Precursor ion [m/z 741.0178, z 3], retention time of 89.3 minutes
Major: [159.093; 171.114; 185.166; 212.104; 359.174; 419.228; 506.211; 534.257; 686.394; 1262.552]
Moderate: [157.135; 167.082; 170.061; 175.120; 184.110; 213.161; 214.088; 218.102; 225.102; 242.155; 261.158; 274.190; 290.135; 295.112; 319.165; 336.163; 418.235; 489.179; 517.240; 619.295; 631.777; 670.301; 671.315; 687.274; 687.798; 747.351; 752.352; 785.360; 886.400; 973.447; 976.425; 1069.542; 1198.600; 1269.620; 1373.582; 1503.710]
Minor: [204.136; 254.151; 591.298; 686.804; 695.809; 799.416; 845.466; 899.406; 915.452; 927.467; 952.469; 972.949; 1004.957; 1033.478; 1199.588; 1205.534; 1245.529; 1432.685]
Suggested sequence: WMEGTIAYAESHDQALVGDK
ID confidence: good, 90%
Elemental formula: C97H145N25O33S
Monoisotopic mass: 2220.0157 Da
Precursor error: +7.1 ppm
Share of listed intensity explained: 15%
Backbone bonds with an ion: 8 of 19
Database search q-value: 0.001
From protein: 1,4-alpha-glucan branching enzyme (A0A8R2GAR6)
Residues: 454-473
Observed mass: 2220.032 Da
Residues whose order the peaks leave open: W1-M2, E3-I6, S11-L16, G18-K20
Annotated peaks: 159.093 [Imm-W] | 290.135 [a2] | 319.165 [y3] | 1503.710 [y14] | 1198.600 [y11] | 1269.620 [y12] | 418.235 [y4] | 1069.542 [y10] | 1432.685 [y13] | 952.469 [y18++]

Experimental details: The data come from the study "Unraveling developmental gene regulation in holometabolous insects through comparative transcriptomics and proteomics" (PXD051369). Taxonomy: Bombyx mori. Sample details: material: whole animal; time: egg, freshly laid (white); stage: egg. The proteins had been digested by trypsin. Instrument used: Orbitrap Exploris 480. Fragmentation used: HCD.